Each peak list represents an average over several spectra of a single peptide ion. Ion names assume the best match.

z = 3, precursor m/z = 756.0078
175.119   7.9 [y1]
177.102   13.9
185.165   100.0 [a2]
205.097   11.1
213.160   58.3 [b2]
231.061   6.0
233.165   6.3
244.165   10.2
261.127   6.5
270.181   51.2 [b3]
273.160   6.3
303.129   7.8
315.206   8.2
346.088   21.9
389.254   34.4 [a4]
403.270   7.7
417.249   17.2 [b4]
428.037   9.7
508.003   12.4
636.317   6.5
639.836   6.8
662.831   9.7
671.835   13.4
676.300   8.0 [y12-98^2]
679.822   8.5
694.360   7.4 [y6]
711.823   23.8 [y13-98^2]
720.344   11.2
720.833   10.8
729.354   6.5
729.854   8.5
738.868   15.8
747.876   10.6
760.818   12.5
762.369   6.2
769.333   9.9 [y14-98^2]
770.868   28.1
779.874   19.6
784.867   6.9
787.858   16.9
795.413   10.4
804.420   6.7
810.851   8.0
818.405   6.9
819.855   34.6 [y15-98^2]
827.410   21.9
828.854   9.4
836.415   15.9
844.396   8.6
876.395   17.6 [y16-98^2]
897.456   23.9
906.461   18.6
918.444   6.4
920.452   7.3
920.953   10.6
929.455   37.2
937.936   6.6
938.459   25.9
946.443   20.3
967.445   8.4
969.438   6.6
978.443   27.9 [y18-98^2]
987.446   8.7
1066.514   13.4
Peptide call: VLGFITDAGGRTS(+79.97)H(+79.97)TSIM(+15.99)AR [35%]; else VLGFITDAGGRT(+79.97)SH(+79.97)TSIM(+15.99)AR [30%]; else VLGFIT(+79.97)DAGGRTSH(+79.97)TSIM(+15.99)AR [10%]; else VLGFITDAGGRTSH(+79.97)T(+79.97)SIM(+15.99)AR [5%]
The doubt is over which residue is modified.

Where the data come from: The sample originates from Escherichia coli. Fragmentation mode: HCD.